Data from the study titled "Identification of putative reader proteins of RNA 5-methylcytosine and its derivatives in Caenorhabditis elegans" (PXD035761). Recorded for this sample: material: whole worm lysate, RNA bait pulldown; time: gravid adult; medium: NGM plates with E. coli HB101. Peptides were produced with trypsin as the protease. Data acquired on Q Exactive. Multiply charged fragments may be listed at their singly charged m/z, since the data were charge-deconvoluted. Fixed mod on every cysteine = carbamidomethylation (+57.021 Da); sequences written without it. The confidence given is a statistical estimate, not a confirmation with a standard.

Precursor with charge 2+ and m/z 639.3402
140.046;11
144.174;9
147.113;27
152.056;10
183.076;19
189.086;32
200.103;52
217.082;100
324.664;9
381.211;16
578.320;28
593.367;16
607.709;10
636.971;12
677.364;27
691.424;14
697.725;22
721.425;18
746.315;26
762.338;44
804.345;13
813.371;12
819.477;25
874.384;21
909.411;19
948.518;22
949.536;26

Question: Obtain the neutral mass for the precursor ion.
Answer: In daltons, 1276.666, from (m/z − 1.00728) × 2.

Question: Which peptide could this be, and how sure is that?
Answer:
#1 SEIEQINIGFK (firm, 99%)

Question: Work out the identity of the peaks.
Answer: y1 = 147.11; y5 = 578.32; y6 = 691.42; y7 = 819.48; y8 = 948.52; b2 = 217.08; a2 = 189.09

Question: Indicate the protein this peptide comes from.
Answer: Large ribosomal subunit protein mL38 (mrpl-38, Q9BL86), residues 83 to 93.

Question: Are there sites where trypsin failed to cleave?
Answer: None.